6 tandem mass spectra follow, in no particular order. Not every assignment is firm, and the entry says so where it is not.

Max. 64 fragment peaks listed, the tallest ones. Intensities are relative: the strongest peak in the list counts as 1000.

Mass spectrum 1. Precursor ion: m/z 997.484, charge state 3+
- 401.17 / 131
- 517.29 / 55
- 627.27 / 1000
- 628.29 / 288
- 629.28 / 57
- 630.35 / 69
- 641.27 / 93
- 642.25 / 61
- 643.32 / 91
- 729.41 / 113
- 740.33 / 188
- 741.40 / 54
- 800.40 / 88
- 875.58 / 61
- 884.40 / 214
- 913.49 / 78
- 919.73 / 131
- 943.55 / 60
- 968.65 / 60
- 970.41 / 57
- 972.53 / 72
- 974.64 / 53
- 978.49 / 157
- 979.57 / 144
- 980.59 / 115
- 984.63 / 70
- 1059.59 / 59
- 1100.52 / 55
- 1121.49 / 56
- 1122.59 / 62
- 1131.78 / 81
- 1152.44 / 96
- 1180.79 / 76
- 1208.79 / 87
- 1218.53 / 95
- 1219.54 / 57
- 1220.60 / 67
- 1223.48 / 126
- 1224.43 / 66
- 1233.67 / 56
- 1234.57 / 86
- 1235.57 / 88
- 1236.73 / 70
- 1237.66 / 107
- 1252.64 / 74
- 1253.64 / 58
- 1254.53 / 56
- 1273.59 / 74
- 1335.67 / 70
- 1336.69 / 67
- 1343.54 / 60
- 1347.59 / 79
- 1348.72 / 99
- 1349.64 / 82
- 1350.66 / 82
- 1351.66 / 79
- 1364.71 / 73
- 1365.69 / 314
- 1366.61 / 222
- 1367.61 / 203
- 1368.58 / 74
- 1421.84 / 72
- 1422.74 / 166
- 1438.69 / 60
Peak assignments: 517.29 (y5), 630.35 (y6 +I), 729.41 (y7 +V), 800.40 (y8 +A), 913.49 (y9 +L), 984.63 (y10 +A), 884.40 (y18(2+)), 919.73 (y19(2+) +A), 1152.44 (b12), 1223.48 (b13 +A), 1131.78 (b24(2+)), 1237.66 (b26(2+) +VI), 1422.74 (b30(2+)), 1224.43 (b13+i)
Candidate: GMNTAVGDEGGYAPNLGSN[+0.9840]AEALAVIAEAVK [very low, 35%]; or GMNTAVGDEGGYAPN[+0.9840]LGSNAEALAVIAEAVK [very low, 35%]; or GMNTAVGDEGGYAPNLGSNAEALAVIAEAVK at M+1 [very low, 15%]

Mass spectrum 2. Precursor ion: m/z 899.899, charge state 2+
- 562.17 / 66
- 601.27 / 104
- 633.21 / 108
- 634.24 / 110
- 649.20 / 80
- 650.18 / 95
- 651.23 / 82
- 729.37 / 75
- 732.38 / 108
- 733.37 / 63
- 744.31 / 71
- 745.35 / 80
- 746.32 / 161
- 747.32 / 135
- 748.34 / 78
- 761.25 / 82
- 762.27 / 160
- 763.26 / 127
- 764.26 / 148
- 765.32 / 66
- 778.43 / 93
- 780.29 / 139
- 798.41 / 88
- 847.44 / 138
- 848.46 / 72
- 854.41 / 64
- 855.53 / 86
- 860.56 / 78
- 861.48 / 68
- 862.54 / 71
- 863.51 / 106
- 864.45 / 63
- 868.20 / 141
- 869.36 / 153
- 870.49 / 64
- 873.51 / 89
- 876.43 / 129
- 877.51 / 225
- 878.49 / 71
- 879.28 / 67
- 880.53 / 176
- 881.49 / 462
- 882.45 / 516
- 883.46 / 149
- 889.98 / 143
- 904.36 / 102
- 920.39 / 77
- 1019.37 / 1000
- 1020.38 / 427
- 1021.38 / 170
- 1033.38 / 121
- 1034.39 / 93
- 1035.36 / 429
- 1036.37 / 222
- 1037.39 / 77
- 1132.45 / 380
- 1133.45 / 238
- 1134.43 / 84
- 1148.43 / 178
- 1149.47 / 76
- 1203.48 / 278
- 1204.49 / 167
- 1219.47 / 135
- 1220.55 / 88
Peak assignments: 601.27 (y5), 863.51 (y7 +DM[+15.9949]), 920.39 (y8 +G), 1035.36 (y9 +N[+0.9840]), 1148.43 (y10 +L), 1219.47 (y11 +A), 764.26 (b8), 562.17 (b6-H2O), 633.21 (b7-H2O), 634.24 (b7-NH3), 1033.38 (b11-H2O), 746.32 (b8-H2O or y14(2+)), 765.32 (b8+i), 864.45 (y7+i), 1034.39 (b11-H2O+i), 1036.37 (y9+i), 1149.47 (y10+i), 1220.55 (y11+i)
Candidate: SGYNSAALN[+0.9840]GDM[+15.9949]NQALR [high, 95%]
PTMs: deamidation on N9 and oxidation on M12 | Chemical formula: C72H115N23O29S | Intensity explained: 24% | Bond coverage: 6 of 16

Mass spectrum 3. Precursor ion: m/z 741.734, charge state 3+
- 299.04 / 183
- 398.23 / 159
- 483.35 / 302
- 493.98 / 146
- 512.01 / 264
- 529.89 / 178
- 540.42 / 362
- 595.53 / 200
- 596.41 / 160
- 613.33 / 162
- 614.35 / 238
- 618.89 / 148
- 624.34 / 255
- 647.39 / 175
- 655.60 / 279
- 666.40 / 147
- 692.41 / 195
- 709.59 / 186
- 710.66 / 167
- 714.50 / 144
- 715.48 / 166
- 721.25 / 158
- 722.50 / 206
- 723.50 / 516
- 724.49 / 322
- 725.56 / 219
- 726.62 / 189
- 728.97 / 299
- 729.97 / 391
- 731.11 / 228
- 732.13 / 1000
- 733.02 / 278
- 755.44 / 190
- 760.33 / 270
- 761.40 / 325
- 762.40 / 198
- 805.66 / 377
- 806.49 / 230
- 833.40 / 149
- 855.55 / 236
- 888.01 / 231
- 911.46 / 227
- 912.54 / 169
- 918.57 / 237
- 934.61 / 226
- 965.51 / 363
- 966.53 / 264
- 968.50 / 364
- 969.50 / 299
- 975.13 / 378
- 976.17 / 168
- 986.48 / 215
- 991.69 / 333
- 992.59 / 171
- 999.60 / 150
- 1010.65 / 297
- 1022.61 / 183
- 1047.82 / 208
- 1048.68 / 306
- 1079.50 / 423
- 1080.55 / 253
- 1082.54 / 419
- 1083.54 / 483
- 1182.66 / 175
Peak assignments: 624.34 (y6), 755.44 (y7 +M), 965.51 (y9 +PL), 483.35 (y9(2+)), 1022.61 (y10 +G), 512.01 (y10(2+)), 1079.50 (y11 +G), 540.42 (y11(2+)), 732.13 (y15(2+)), 805.66 (y16(2+) +F), 855.55 (y17(2+) +V), 934.61 (y19(2+) +SA), 991.69 (y20(2+) +N), 613.33 (b6), 760.33 (b7 +F), 918.57 (b18(2+)), 975.13 (b19(2+) +I), 1010.65 (b20(2+) +A), 966.53 (y9+i), 1080.55 (y11+i)
Candidate: KLNSAVFPSAQ[+0.9840]GGPLMHVIAGK [moderate, 70%]; or KLN[+0.9840]SAVFPSAQGGPLMHVIAGK [very low, 10%]

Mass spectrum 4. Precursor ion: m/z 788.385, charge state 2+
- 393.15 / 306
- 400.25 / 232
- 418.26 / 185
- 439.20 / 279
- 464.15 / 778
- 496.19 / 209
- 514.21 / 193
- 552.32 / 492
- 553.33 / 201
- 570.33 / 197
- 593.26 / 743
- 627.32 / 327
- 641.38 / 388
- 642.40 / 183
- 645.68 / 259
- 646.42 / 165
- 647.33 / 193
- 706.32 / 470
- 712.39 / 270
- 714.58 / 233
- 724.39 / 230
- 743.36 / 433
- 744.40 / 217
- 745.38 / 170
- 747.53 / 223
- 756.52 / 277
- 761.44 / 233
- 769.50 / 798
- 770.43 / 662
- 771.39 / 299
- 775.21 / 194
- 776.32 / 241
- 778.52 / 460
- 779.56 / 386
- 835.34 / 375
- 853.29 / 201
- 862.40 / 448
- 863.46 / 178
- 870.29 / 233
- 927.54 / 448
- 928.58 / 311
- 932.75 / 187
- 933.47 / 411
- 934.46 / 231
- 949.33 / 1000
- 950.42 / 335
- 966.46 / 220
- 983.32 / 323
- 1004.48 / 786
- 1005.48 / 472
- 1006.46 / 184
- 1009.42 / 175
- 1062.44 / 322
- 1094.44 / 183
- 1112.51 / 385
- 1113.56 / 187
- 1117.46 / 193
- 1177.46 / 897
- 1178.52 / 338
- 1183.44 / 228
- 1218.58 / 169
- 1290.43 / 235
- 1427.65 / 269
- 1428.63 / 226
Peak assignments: 393.15 (y3 +AM[+15.9949]R), 464.15 (y4 +A), 593.26 (y5 +E), 706.32 (y6 +L), 835.34 (y7 +E), 418.26 (y7(2+)), 949.33 (y8 +N), 1062.44 (y9 +L), 1177.46 (y10 +D), 1290.43 (y11 +I), 645.68 (y11(2+)), 514.21 (b5), 627.32 (b6 +L), 870.29 (b8 +NE), 983.32 (b9 +L), 1112.51 (b10 +E), 1183.44 (b11 +A), 496.19 (b5-H2O), 724.39 (b7-NH3), 853.29 (b8-NH3), 966.46 (b9-NH3), 1094.44 (b10-H2O), 950.42 (y8+i), 1113.56 (b10+i), 1178.52 (y10+i)
Candidate: N[+0.9840]GIIDLNELEAAM[+15.9949]R [high, 95%]
PTMs: deamidation on N1 and oxidation on M13 | Chemical formula: C65H110N18O25S | Intensity explained: 43% | Bond coverage: 9 of 13

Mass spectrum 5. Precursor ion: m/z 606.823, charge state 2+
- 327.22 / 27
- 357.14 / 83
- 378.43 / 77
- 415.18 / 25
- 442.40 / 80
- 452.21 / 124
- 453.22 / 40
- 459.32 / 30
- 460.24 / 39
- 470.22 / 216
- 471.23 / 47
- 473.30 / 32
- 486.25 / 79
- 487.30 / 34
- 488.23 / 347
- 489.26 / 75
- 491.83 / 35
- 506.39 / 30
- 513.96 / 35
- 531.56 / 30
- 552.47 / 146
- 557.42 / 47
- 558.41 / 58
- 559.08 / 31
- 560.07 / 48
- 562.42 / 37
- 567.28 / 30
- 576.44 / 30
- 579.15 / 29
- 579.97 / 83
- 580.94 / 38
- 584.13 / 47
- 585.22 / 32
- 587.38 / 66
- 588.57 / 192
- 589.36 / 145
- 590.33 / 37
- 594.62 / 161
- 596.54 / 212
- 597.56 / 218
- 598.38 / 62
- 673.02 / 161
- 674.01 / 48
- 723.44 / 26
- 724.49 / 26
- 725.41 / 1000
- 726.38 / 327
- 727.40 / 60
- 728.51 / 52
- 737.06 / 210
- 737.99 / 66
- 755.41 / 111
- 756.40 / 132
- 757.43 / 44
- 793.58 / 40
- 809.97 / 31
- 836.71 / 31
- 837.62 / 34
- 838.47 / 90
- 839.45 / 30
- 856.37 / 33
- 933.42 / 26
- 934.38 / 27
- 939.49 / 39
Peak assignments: 486.25 (y4), 725.41 (y7 +PAA), 838.47 (y8 +L), 939.49 (y9 +T), 488.23 (b5), 856.37 (b9), 470.22 (b5-H2O), 567.28 (b6-H2O), 460.24 (a5), 357.14 (b4-H2O or y3), 487.30 (y4+i), 489.26 (b5+i), 726.38 (y7+i)
Candidate: AN[+0.9840]STLPAAEPLK [very high, 98%]
PTMs: deamidation on N2 | Chemical formula: C53H89N13O19 | Intensity explained: 41% | Bond coverage: 5 of 11

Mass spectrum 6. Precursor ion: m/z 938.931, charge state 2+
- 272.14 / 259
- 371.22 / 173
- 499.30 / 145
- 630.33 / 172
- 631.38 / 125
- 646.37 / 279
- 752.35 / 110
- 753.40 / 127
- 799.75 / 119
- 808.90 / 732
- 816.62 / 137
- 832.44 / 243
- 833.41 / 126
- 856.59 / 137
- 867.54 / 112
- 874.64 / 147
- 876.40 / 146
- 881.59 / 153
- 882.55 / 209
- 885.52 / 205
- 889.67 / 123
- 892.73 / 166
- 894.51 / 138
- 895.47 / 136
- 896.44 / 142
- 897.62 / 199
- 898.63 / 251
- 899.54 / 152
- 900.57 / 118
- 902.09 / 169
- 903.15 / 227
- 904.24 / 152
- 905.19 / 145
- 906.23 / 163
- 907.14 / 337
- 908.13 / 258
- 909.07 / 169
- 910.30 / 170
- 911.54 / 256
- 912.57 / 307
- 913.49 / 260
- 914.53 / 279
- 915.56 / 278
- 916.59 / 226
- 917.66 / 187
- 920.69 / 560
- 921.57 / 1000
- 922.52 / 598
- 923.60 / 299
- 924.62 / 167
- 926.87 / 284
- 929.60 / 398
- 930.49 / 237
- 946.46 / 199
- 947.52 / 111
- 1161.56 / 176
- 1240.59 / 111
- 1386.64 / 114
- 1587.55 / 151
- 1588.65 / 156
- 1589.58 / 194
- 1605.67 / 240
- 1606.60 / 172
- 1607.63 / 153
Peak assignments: none
Candidate: unassigned

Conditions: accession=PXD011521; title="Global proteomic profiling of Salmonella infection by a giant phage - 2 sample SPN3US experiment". Protease used: trypsin. Recorded on LTQ Orbitrap Velos. Fragment masses are of low resolution, good to about 0.5 m/z.